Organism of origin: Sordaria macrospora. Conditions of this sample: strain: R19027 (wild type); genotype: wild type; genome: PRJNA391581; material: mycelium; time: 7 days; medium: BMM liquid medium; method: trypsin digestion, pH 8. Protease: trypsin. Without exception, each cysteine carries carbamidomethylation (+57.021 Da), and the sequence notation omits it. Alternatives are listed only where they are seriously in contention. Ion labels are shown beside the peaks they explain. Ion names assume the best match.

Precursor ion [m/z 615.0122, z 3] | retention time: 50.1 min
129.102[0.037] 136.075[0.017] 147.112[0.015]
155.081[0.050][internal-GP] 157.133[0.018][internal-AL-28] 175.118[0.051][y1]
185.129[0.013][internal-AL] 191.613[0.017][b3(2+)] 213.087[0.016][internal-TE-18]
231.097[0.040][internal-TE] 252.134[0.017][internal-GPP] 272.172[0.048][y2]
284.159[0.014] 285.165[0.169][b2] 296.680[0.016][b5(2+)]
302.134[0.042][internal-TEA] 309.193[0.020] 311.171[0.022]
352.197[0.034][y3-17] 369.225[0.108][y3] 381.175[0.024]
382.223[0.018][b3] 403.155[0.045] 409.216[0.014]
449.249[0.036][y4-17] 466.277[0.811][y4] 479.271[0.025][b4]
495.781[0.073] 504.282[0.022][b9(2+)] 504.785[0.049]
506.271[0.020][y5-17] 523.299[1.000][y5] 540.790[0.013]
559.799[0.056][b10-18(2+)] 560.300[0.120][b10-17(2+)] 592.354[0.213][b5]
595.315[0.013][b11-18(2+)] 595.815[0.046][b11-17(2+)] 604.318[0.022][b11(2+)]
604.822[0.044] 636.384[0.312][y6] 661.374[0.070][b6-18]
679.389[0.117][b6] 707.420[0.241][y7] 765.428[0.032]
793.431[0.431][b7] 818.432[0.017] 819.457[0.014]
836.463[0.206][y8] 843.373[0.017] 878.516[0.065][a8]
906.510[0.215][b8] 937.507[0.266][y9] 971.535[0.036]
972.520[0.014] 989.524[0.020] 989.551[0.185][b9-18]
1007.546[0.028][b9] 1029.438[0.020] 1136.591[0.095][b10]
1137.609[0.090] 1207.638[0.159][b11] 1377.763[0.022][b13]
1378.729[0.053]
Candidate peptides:
* RQPPISNLTEALGPPPR [99%]
Formula: C81H135N25O24
Calculated monoisotopic mass: 1842.0112 Da
Matched intensity: 89%
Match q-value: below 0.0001
From protein: Uncharacterized protein (SMACR_00618, A0A8S8ZR68)
Precursor neutral mass: 1842.015 Da
Order taken from the database: R1-Q2